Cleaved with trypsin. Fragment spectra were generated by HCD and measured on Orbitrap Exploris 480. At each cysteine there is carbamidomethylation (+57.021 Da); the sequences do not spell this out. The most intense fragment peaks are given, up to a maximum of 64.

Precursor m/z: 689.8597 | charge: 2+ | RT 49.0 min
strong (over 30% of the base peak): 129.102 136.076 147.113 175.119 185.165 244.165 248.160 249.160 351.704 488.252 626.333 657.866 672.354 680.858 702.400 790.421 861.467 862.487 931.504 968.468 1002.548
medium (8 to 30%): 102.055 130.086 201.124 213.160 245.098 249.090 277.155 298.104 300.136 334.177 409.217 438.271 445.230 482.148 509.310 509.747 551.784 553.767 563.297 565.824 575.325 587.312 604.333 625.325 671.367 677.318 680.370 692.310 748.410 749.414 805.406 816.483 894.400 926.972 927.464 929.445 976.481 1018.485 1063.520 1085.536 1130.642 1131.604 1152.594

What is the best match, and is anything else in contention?
1. M[+15.9949]TKADIVNEITK, probability 90%

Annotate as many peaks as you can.
y1 147.113, y2 248.160, y5 604.333, y7 816.483, y8 931.504, y9 1002.548, y10 1130.642, y10 2+ 565.824, b2 249.090, b8 2+ 445.230, b9 1018.485, b9 2+ 509.747, y1-H2O 129.102, y1-NH3 130.086, precursor-CH4SO 2+ 657.866, precursor-H2O 2+ 680.858, imm E 102.055
Probably mixed in: MPALYIADGHHR (2+, m/z 690.85): y1 175.119, b3 300.136, y7 805.406, y8 968.468, y10 1152.594